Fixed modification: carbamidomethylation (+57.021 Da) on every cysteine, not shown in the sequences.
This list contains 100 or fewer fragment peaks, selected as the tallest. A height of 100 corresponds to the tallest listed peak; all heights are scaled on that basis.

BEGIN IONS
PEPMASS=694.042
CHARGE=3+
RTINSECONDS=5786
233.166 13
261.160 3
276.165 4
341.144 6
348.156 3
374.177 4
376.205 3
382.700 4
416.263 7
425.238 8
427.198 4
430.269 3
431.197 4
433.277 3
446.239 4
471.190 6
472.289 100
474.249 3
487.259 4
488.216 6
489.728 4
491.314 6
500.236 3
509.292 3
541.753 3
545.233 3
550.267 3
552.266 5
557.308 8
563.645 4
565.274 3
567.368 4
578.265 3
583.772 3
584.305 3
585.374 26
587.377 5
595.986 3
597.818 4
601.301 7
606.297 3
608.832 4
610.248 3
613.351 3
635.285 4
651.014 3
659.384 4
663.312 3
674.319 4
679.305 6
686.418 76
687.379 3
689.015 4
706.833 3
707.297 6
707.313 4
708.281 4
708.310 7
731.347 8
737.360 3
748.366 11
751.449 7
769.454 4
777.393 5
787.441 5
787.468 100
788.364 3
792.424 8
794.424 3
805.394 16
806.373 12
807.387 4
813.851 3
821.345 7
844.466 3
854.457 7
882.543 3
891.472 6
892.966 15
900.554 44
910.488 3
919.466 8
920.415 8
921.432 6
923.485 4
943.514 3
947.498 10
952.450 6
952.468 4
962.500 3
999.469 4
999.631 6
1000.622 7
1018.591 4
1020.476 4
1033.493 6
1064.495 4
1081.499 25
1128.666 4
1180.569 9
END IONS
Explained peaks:
- a_2, 233.17
- b_2, 261.16
- y_2, 276.17
- internal NPE, 341.14
- y_4, 472.29
- internal FNPE, 488.22
- y_9-18^2+, 491.31
- y_5-18, 567.37
- internal PEFGF, 578.27
- y_5, 585.37
- b_5, 601.30
- y_6, 686.42
- b_6-17, 731.35
- b_6, 748.37
- y_7-18, 769.45
- a_7, 777.39
- y_7, 787.47
- b_7-17, 788.36
- b_7, 805.39
- y_15-18^2+, 844.47
- y_8-18, 882.54
- y_8, 900.55
- y_16^2+, 910.49
- b_8, 952.45
- y_9, 999.63
- b_9, 1081.50
- y_10, 1128.67
- b_10, 1180.57
Best candidate: LFNPEFGFEVLTTLPVTR
Confidence: secure
Mods: none
Elemental formula: C99H150N22O27
Bonds covered: 12 of 17
Measured neutral mass: 2079.104 Da
Probably mixed in: LQAHDIVNAVLLFEAAVQK/3 at m/z 693.72, with b_5 565.27, y_7 792.42, b_8 891.47, y_9 1018.59

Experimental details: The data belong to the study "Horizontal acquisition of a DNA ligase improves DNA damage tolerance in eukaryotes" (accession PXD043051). Sampled organism(s): Adineta vaga. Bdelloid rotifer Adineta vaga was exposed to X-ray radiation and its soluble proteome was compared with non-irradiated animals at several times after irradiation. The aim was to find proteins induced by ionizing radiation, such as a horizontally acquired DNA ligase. Experimental condition: material: whole animal soluble protein extract. Digestion: trypsin. Acquired on timsTOF Pro.